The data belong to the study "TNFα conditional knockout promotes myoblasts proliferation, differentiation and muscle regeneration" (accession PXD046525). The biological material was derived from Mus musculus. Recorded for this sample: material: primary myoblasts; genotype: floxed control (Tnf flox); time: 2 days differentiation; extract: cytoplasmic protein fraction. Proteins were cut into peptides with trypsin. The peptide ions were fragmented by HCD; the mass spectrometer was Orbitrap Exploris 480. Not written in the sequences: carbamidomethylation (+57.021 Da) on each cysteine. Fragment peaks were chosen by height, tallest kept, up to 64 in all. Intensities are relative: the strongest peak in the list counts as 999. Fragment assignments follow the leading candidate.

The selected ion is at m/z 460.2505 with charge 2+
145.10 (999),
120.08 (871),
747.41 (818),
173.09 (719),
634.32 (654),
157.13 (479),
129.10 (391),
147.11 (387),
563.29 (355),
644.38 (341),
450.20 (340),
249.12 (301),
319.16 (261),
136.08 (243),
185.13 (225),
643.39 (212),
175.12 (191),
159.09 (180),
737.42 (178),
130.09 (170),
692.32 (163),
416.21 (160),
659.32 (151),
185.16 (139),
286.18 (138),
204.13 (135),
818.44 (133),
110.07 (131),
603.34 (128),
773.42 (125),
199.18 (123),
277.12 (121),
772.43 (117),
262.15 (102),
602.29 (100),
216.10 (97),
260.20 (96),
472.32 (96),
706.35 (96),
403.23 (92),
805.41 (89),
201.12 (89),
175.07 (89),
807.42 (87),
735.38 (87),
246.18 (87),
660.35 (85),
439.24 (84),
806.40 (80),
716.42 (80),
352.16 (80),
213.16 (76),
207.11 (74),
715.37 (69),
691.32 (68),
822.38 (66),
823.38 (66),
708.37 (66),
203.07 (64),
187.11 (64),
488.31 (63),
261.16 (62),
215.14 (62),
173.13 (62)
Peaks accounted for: y1 147.11, y3 319.16, y4 450.20, y5 563.29, y6 634.32, y7 747.41, y8 818.44, b2 173.09, b3 286.18, y1-H2O 129.10, y1-NH3 130.09, a2 145.10
Best candidate: TALAIMGDK
ID confidence: almost certain, 99%
Molecular formula: C39H70N10O13S
Calculated mass: 918.4845 Da
Share of listed intensity explained: 43%
From protein: Prolow-density lipoprotein receptor-related protein 1 (Lrp1, Q91ZX7)
Measured neutral mass: 918.486 Da
Peptide ends: one end was not made by the enzyme